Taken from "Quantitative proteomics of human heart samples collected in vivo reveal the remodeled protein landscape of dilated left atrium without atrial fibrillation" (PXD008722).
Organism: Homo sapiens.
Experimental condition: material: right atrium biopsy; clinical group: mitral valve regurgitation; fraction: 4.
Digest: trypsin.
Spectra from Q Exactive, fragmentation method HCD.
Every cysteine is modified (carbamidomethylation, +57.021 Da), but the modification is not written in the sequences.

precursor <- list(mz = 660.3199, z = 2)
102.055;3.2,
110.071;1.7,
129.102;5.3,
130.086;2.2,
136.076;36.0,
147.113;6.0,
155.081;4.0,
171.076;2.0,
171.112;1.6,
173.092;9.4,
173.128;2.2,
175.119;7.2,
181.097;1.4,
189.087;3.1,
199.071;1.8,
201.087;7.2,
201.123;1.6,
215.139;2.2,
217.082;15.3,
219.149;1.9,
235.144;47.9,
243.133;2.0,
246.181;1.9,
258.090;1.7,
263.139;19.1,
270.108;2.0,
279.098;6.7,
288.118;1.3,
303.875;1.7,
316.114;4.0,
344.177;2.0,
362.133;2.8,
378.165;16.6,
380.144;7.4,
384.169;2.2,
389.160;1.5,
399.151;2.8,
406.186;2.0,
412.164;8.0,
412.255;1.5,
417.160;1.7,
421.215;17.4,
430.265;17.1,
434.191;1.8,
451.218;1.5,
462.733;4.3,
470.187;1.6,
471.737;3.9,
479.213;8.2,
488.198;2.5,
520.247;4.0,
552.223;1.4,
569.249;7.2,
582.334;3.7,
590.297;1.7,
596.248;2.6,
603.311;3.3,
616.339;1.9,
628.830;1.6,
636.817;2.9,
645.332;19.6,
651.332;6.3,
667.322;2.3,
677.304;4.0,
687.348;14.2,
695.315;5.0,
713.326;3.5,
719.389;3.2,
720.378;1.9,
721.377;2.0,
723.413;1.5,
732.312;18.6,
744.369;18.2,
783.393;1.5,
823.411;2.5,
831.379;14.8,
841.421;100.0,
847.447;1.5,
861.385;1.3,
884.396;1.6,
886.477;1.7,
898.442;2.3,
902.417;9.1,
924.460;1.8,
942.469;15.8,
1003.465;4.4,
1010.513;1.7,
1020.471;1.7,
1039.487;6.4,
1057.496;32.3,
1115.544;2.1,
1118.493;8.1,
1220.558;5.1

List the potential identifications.
VYDTPGPCPSVK
Estimated probability: 0.99

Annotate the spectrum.
y(1)-H2O at 129.102, y(1)-NH3 at 130.086, imm. Y at 136.076, y(1) at 147.113, internal PG at 155.081, internal DT-CO at 189.087, internal DT-H2O at 199.071, internal DT at 217.082, a(2) at 235.144, y(2) at 246.181, internal PC at 258.090, b(2) at 263.139, internal YD at 279.098, y(6)(2+) at 344.177, internal YDT-H2O at 362.133, b(3) at 378.165, internal YDT at 380.144, internal PGPC at 412.164, y(4)-H2O at 412.255, y(8)(2+) at 421.215, y(4) at 430.265, a(4) at 451.218, y(9)-H2O(2+) at 462.733, y(9)(2+) at 471.737, b(4) at 479.213, y(10)-H2O(2+) at 520.247, y(5) at 590.297, internal PGPCPS at 596.248, y(6) at 687.348, y(7) at 744.369, y(8)-H2O at 823.411, y(8) at 841.421, y(9)-H2O at 924.460, y(9) at 942.469, y(10)-H2O at 1039.487, y(10) at 1057.496, y(11) at 1220.558
Probably mixed in: AEDTAVYYCAR/2 at m/z 659.79, with y(1) at 175.119, b(2) at 201.087, b(3) at 316.114, y(3) at 406.186, b(4) at 417.160, b(5) at 488.198, y(4) at 569.249, y(5) at 732.312, y(6) at 831.379, y(7) at 902.417, y(8) at 1003.465, y(9) at 1118.493